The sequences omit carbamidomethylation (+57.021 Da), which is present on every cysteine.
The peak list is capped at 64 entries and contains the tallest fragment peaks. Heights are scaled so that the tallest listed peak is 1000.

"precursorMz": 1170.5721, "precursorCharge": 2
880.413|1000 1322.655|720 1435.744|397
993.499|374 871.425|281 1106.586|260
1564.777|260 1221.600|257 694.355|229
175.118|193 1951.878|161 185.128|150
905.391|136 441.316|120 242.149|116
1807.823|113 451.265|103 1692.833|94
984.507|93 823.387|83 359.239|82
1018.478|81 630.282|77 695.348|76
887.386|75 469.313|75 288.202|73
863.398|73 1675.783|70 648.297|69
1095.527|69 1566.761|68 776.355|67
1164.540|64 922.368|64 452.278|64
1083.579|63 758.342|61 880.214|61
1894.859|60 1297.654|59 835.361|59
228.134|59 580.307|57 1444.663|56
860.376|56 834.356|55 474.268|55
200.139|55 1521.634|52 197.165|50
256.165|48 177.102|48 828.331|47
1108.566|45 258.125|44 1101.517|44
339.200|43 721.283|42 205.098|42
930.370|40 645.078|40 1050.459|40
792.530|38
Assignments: y1+ +R (175.12), y2+ +L (288.20), y3+ +Y (451.27), y4+ +E (580.31), y5+ +N (694.36), y6+ +E (823.39), y7+ +G (880.41), y8+ +I (993.50), y9+ +L (1106.59), y10+ +D (1221.60), y11+ +T (1322.66), y12+ +I (1435.74), y13+ +E (1564.78), y14+ +Q (1692.83), b2+ +AL (185.13), b3+ +G (242.15), b7+ (648.30), b8+ +Q (776.36), b9+ +E (905.39), b10+ +I (1018.48), b7-H2O+ (630.28), b8-H2O+ (758.34), b9-H2O+ (887.39), b11-H2O+ (1101.52), internal GF-CO (177.10), internal GF (205.10)
Proposed peptide: ALGFGSDQEITDLIGENEYLR
Est. probability: 99%
Mods: none; Elemental formula: C102H158N26O37; Calculated mass: 2339.1281 Da; Precursor error: +0.7 ppm; Explained intensity: 66%; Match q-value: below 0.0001; Protein match: DNA-directed RNA polymerase subunit beta (rpoB, A0ABM5M3Q1); Residues: 198-218; Taxon: Bacillus atrophaeus; Observed mass: 2339.130 Da; Stretches of unproven order: A1-L2, F4-D7

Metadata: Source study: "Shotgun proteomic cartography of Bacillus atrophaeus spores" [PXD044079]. The specimen is from Bacillus atrophaeus ATCC 9372. Sample details: strain: ATCC 9372; material: spores; extract: SDS-PAGE single band, trypsin digest. Enzyme used for proteolysis: trypsin. Data were collected on Q Exactive HF.